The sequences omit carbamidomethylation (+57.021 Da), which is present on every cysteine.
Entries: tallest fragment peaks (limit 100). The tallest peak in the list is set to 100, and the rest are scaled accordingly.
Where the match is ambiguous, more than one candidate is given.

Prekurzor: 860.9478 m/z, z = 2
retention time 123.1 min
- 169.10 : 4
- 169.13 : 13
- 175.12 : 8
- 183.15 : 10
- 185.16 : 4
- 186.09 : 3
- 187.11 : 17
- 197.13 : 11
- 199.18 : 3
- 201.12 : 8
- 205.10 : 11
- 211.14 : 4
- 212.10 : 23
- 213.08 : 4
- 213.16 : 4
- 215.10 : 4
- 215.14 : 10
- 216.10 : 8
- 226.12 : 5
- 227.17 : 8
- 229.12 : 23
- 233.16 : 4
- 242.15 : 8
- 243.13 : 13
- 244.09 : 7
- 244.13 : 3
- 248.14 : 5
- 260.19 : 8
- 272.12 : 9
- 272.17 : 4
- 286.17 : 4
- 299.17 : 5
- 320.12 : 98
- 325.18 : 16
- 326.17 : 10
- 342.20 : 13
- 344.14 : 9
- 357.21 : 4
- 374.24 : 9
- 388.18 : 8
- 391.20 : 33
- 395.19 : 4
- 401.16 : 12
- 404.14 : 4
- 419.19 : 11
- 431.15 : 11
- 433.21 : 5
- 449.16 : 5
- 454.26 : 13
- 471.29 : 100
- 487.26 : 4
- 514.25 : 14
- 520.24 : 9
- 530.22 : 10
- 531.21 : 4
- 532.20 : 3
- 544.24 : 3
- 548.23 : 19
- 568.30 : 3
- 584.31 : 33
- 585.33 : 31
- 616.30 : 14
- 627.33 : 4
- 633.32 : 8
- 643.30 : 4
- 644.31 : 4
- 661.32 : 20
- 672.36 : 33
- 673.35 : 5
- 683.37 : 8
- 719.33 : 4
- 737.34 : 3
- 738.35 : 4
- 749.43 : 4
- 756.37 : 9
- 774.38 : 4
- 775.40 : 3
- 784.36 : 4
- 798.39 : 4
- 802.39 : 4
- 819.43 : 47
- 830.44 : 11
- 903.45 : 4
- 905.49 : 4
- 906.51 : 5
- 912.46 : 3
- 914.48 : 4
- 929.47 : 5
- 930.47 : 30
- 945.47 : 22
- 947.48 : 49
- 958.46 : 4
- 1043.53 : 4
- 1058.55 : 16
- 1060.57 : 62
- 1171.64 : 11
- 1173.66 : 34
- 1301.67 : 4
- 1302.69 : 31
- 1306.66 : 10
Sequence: FGDVELLQFSNPNLK 99%
Chemical formula: C79H121N19O24 | Monoisotopic mass: 1719.8832 Da | Precursor error: -1.2 ppm | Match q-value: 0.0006 | Observed mass: 1719.881 Da
Fragment annotation: 187.11 is internal DV-CO | 199.18 is internal LL-CO | 201.12 is internal VE-CO | 205.10 is b2 | 212.10 is internal NP | 215.10 is internal DV | 215.14 is internal EL-CO | 227.17 is internal LL | 229.12 is internal VE | 242.15 is internal LQ | 243.13 is internal EL | 260.19 is y2 | 272.12 is internal GDV | 320.12 is b3 | 325.18 is internal PNL | 342.20 is internal VEL | 344.14 is internal DVE | 357.21 is y3-NH3 | 374.24 is y3 | 391.20 is a4 | 401.16 is internal GDVE | 419.19 is b4 | 454.26 is y4-NH3 | 471.29 is y4 | 520.24 is a5 | 530.22 is b5-H2O | 548.23 is b5 | 568.30 is y5-NH3 | 585.33 is y5 | 633.32 is a6 | 643.30 is b6-H2O | 661.32 is b6 | 672.36 is y6 | 819.43 is y7 | 929.47 is y8-H2O | 930.47 is y8-NH3 | 947.48 is y8 | 1060.57 is y9 | 1173.66 is y10 | 1302.69 is y11

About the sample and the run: The proteins underwent trypsin digestion. Measured on Q Exactive (HCD).